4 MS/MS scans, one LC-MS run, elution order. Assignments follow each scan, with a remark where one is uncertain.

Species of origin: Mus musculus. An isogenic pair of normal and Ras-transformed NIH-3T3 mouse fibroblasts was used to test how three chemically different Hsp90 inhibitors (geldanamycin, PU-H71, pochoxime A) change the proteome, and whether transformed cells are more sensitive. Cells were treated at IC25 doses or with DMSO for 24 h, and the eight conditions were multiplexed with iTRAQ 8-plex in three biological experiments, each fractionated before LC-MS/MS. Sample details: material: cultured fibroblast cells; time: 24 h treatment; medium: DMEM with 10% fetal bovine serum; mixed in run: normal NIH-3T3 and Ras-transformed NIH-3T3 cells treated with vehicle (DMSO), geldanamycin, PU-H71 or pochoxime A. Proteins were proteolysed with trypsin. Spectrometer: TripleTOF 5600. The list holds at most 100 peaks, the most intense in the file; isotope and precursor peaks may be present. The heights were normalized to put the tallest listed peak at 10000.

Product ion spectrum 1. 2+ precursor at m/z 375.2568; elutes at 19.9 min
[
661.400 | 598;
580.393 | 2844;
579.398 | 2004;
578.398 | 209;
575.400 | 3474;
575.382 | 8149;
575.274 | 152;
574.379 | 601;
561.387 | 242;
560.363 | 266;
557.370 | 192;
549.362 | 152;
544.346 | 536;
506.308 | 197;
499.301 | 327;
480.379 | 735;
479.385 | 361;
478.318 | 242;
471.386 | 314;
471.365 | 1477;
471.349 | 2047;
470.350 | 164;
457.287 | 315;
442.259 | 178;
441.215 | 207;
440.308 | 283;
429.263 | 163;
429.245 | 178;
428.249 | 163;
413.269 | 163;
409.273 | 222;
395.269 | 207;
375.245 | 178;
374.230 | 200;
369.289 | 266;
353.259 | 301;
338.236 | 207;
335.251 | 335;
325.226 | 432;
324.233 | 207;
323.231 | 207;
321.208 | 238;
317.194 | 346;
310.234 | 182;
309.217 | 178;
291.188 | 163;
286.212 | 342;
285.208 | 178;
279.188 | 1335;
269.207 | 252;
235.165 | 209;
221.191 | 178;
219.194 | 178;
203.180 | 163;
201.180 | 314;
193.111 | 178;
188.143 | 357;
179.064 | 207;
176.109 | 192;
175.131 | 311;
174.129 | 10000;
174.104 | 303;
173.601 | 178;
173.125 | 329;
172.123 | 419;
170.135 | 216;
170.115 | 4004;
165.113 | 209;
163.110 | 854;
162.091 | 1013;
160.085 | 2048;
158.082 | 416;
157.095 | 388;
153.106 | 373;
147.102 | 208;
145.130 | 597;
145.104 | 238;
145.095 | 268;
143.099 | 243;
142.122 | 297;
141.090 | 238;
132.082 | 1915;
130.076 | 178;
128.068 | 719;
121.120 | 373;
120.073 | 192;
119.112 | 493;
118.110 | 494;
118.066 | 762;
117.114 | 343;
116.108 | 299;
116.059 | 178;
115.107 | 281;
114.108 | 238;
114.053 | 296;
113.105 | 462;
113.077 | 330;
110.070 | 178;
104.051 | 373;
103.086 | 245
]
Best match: none found

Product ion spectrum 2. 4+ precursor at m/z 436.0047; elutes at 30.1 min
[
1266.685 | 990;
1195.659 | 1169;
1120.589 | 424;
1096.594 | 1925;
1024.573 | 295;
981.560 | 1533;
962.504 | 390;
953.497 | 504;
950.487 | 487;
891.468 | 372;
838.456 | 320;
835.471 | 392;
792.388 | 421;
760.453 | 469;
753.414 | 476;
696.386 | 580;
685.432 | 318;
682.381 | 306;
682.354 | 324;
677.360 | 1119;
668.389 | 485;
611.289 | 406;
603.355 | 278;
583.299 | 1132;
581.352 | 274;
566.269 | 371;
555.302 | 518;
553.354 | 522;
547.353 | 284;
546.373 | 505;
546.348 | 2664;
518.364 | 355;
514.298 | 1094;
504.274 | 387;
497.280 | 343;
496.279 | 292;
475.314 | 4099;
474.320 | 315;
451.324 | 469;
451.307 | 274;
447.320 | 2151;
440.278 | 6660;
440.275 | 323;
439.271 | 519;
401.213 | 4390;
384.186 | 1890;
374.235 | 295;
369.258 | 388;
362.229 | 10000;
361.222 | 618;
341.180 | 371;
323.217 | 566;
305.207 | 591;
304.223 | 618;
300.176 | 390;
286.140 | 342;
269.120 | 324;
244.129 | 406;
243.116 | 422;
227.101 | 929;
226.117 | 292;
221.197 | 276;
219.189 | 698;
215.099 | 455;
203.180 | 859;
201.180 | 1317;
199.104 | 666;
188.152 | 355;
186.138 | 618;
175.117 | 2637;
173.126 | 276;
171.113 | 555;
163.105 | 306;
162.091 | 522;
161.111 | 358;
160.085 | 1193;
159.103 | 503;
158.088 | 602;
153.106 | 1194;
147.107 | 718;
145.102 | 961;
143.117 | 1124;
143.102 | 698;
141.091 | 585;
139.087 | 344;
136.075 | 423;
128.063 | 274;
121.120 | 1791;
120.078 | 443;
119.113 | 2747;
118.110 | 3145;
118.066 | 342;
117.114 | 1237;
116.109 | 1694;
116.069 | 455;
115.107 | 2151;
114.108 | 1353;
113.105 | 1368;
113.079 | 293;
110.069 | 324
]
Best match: unassigned

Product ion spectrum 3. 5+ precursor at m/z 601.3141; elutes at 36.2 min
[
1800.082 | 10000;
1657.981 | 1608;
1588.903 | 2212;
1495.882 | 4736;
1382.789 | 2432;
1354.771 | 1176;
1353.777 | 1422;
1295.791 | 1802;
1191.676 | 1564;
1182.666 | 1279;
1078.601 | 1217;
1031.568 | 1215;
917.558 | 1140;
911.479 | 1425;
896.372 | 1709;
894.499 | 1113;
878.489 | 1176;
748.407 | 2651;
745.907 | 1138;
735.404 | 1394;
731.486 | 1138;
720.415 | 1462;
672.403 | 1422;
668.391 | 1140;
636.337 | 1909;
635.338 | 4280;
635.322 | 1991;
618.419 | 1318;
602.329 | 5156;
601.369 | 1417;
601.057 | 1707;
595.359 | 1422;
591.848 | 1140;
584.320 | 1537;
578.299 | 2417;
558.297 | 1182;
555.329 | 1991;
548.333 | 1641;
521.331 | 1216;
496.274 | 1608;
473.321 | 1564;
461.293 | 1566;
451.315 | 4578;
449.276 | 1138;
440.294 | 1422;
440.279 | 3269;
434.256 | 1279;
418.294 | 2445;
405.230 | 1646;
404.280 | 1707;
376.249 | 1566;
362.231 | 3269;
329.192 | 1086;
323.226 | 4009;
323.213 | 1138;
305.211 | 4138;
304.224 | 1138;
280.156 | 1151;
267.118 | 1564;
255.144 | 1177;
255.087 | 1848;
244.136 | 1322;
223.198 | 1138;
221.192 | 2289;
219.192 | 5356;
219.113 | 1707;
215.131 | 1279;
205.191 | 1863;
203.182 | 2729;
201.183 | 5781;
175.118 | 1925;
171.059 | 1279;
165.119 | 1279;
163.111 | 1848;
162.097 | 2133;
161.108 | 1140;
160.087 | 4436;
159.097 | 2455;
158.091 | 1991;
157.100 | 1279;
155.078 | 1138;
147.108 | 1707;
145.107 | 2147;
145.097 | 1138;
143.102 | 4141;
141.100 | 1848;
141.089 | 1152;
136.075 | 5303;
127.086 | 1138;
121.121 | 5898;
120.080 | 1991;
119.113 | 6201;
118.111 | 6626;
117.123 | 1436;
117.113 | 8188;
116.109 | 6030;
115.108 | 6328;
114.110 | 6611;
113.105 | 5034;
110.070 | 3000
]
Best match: unassigned

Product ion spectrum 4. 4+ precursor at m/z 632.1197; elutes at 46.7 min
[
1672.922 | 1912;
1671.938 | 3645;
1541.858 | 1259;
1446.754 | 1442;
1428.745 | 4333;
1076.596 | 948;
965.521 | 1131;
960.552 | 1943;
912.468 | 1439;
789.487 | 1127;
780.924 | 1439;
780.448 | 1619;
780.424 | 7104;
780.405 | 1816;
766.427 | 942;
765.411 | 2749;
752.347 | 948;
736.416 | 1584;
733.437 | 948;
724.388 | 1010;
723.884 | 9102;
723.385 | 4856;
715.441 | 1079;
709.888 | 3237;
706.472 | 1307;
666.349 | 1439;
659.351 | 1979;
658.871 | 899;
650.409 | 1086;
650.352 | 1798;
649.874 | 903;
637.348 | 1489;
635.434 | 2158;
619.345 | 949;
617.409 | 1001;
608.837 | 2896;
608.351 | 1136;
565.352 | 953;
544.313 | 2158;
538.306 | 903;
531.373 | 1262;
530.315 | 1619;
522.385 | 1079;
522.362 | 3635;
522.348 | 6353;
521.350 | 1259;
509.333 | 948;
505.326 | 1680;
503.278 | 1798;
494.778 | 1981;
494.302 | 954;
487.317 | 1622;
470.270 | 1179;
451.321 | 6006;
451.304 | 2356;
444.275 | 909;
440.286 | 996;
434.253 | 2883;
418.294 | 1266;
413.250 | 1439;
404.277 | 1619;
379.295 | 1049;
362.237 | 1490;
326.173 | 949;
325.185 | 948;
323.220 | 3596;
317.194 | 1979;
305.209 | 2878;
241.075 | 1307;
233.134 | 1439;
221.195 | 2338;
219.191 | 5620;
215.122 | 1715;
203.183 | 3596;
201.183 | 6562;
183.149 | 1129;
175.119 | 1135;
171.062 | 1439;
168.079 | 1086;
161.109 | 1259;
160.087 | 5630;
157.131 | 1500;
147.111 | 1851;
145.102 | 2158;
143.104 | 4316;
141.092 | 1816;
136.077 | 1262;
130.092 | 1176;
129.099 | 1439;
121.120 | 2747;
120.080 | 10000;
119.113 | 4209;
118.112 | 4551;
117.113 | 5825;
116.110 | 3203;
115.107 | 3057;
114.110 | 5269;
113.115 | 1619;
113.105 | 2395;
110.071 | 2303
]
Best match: no peptide assigned